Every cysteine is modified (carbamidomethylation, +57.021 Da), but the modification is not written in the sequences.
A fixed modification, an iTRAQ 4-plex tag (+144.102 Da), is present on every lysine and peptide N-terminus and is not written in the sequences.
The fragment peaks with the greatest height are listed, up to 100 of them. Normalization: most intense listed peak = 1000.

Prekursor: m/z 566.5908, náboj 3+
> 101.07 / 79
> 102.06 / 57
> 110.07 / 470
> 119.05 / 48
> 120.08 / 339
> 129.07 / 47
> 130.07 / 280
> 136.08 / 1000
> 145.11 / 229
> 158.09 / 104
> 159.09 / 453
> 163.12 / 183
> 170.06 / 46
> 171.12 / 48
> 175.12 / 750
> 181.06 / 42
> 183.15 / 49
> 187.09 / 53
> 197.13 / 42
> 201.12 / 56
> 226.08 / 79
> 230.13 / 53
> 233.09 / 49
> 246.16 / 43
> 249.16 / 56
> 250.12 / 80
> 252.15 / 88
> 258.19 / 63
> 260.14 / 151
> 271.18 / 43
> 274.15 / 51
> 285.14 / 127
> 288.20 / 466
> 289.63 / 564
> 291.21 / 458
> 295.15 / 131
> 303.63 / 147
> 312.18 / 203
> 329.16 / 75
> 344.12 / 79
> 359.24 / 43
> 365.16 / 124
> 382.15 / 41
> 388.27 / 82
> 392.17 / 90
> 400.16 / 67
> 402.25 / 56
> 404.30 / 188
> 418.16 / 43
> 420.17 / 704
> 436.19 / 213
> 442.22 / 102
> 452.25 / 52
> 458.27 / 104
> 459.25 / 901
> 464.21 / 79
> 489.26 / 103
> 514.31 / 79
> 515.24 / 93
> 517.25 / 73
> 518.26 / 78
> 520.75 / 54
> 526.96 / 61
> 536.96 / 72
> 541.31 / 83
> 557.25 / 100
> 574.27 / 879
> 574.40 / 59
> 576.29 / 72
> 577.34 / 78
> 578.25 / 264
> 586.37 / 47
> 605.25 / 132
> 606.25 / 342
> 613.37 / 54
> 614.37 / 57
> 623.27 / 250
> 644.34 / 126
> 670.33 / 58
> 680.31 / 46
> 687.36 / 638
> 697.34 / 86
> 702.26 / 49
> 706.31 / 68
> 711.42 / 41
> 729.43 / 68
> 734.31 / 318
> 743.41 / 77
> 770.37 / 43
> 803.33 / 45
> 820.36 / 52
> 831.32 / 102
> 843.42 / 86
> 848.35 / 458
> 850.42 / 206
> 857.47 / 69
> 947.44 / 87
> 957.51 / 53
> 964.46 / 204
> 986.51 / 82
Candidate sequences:
1. N(deam)CWQNYLDFHR (very high)
Precursor mass error: -1.9 ppm; Share of listed intensity explained: 59%; Bond coverage: 10 of 10; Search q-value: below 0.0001; Protein: Cytochrome c oxidase subunit 6B1 (Cox6b1, P56391); Location: 29-39; Residues the ladder does not order: none
Assigned peaks: 175.12 -> y1; 312.18 -> y2; 459.25 -> y3; 230.13 -> y3 2+; 574.27 -> y4; 687.36 -> y5; 850.42 -> y6; 964.46 -> y7; 260.14 -> b1; 420.17 -> b2; 606.25 -> b3; 734.31 -> b4; 848.35 -> b5; 158.09 -> y1-NH3; 295.15 -> y2-NH3; 442.22 -> y3-NH3; 557.25 -> y4-NH3; 670.33 -> y5-NH3; 947.44 -> y7-NH3; 831.32 -> b5-NH3; 392.17 -> a2; 578.25 -> a3; 706.31 -> a4; 285.14 -> int. FH; 400.16 -> int. DFH; 101.07 -> imm. Q; 110.07 -> imm. H; 120.08 -> imm. F; 136.08 -> imm. Y; 159.09 -> imm. W; 145.11 -> intact tag

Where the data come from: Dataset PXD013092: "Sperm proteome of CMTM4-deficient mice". Organism of origin: Mus musculus. Sample conditions: material: sperm; itraq mix: Cmtm4 knockout and wild type. Proteins were proteolysed with trypsin. The data come from Q Exactive.